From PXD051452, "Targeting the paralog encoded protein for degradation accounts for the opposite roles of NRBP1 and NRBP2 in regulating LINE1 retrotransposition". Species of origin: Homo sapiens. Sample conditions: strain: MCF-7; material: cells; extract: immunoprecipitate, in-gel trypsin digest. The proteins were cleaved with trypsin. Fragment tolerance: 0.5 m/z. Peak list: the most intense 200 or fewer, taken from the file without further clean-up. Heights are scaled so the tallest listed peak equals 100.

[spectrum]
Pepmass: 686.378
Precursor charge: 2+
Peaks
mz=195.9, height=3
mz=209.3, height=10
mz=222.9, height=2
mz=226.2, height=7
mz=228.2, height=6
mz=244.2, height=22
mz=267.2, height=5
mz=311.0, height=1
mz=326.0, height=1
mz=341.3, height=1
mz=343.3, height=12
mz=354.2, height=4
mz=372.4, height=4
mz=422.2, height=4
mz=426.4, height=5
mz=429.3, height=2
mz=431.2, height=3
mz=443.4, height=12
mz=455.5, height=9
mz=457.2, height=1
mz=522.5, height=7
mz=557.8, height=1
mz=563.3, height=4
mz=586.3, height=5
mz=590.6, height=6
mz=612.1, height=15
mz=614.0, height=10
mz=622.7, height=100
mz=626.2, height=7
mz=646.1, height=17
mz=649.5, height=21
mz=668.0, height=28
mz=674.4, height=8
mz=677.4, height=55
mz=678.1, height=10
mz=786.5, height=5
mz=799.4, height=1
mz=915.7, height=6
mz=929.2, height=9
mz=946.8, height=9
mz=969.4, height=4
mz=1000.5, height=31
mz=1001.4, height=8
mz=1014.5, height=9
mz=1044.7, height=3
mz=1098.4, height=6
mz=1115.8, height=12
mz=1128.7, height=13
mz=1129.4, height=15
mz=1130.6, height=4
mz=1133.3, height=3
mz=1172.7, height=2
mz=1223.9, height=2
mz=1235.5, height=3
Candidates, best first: {"KKAEEE(+14.02)AEAKPK": "50%", "KKAEEEAE(+14.02)AKPK": "35%"}
Positional isomers that this scan does not fully resolve.
Protein: Probable ATP-dependent RNA helicase DDX23 (DDX23, Q9BUQ8) | Residues: 151-162 | Protein's organism: Homo sapiens | Measured neutral mass: 1370.741 Da
Peaks accounted for (first sequence): 622.7: y11 2+ | 677.4: precursor-H2O 2+ | 1000.5: b9 | 244.2: y2 | 1128.7: b10 | 1115.8: y10 | 443.4: y4 | 1001.4: b9 13C | 226.2: y2-H2O | 1098.4: y10-NH3 | 915.7: y8 | 786.5: y7 | 426.4: y4-NH3 | 586.3: b5 | 372.4: y3 | 354.2: y3-H2O | 1044.7: y9